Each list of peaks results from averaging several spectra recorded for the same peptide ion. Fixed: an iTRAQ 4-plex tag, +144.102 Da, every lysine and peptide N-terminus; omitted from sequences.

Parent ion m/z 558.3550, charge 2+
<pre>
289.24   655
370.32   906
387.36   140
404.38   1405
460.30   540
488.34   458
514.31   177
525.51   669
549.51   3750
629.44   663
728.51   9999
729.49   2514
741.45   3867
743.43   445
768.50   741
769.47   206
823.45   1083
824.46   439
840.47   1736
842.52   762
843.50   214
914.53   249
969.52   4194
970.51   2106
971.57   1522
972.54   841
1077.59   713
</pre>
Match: GSVPIGIGK - 0.95
Mods: only the fixed ones
Molecular formula: C45[13C]6H90N12[15N]2O13
Monoisotopic mass: 1114.6954 Da
From protein: Glucose-1-phosphate adenylyltransferase small subunit, chloroplastic (APS1, P55228)
Location: 454-462
Organism: Arabidopsis thaliana
Residues whose order the peaks leave open: P4-I7, G8-K9
Fragment assignments:
- 289.24: b2
- 370.32: b3-H2O
- 549.51: parent-H2O(2+)
- 728.51: y6
- 729.49: y6 M+1
- 768.50: b7
- 769.47: b7 M+1
- 914.53: y8

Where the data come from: This one is from Arabidopsis thaliana. Peptide fragmentation: CID. Low-resolution MS/MS; allow 0.5 m/z on fragment masses.